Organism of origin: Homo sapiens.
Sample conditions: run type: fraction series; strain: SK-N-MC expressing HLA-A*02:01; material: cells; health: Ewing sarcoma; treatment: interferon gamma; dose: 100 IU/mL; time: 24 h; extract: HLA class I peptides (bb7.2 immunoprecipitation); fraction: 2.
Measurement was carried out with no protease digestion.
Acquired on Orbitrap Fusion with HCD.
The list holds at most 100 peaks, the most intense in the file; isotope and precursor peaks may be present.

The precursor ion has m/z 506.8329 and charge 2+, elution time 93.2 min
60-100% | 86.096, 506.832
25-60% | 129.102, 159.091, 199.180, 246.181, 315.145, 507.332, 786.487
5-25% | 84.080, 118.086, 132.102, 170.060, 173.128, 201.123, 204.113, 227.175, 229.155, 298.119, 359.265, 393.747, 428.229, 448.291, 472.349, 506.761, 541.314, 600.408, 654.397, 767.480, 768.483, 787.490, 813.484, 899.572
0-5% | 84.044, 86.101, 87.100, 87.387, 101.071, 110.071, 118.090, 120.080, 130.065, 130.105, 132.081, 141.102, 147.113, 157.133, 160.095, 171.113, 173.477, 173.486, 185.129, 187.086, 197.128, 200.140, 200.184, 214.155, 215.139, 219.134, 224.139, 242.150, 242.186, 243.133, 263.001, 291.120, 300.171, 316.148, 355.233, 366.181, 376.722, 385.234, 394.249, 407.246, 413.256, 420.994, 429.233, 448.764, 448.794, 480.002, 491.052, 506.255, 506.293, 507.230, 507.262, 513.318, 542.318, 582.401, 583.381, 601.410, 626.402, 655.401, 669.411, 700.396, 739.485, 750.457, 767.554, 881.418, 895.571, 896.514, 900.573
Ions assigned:
| m/z | ion |
|---|---|
| 118.086 | y1 +V |
| 246.181 | y2 +K |
| 359.265 | y3 +I |
| 472.349 | y4 +I |
| 600.408 | y5 +Q |
| 786.487 | y6 +W |
| 393.747 | y6^2+ |
| 899.572 | y7 +L |
| 227.175 | b2 +LL |
| 413.256 | b3 +W |
| 541.314 | b4 +Q |
| 654.397 | b5 +I |
| 767.480 | b6 +I |
| 895.571 | b7 +K |
| 448.291 | b7^2+ |
| 229.155 | y2-17 |
| 583.381 | y5-17 |
| 385.234 | y6-17^2+ |
| 750.457 | b6-17 |
| 199.180 | a2 |
| 513.318 | a4 |
| 626.402 | a5 |
| 739.485 | a6 |
| 506.832 | p^2+ |
| 214.155 | internal-QI-28 |
| 242.150 | internal-QI |
| 242.186 | internal-IK |
| 300.171 | internal-LW |
| 315.145 | internal-WQ |
| 355.233 | internal-QII |
| 428.229 | internal-LWQ |
| 84.044 | Imm-Q-17 |
| 84.080 | Imm-K-17 |
| 86.096 | Imm-L/I |
| 101.071 | Imm-Q |
| 159.091 | Imm-W |
| 87.100 | Imm-L/I isotope |
| 160.095 | Imm-W isotope |
| 200.184 | a2 isotope |
| 316.148 | internal-WQ isotope |
| 394.249 | y6^2+ isotope |
| 429.233 | internal-LWQ isotope |
| 448.794 | b7^2+ isotope |
| 507.332 | p^2+ isotope |
| 542.318 | b4 isotope |
| 601.410 | y5 isotope |
| 655.401 | b5 isotope |
| 768.483 | b6 isotope |
| 787.490 | y6 isotope |
| 900.573 | y7 isotope |
Top hit: LLWQIIKV (prob. 0.99)
Modifications: none; Precursor mass error: +3.1 ppm; Intensity explained: 76%; Bond coverage: 7 of 7; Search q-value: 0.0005; Residues whose order the peaks leave open: none